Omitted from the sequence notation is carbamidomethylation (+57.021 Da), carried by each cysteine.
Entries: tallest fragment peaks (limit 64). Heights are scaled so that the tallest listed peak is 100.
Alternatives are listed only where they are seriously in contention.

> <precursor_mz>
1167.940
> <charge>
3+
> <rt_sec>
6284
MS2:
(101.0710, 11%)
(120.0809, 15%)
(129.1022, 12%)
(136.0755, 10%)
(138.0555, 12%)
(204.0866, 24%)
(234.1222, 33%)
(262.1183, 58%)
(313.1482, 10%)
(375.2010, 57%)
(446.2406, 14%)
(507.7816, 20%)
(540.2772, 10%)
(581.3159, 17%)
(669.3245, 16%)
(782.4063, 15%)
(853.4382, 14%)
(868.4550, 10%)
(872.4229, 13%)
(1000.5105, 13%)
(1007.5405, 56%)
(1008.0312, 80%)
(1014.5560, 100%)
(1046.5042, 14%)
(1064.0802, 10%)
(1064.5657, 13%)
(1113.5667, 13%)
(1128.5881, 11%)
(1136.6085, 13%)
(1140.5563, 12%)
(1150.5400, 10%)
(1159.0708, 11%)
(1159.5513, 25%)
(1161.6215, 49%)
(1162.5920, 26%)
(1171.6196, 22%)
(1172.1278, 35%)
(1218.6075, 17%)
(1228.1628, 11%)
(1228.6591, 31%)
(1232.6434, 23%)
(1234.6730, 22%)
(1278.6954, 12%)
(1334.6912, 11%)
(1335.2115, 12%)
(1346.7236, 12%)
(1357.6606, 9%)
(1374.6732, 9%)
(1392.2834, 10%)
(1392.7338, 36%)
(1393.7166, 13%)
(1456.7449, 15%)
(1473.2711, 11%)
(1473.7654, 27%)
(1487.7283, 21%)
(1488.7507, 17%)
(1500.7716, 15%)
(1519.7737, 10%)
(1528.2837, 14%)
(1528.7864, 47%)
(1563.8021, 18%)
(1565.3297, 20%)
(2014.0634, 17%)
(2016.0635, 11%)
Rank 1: no confident match

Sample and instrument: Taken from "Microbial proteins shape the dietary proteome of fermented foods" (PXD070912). Sample conditions: material: tempeh; extract: SDS lysate, S-Trap tryptic peptides. Digestion enzyme: trypsin. The fragmentation method was HCD, and the measurements were made on Orbitrap Exploris 480.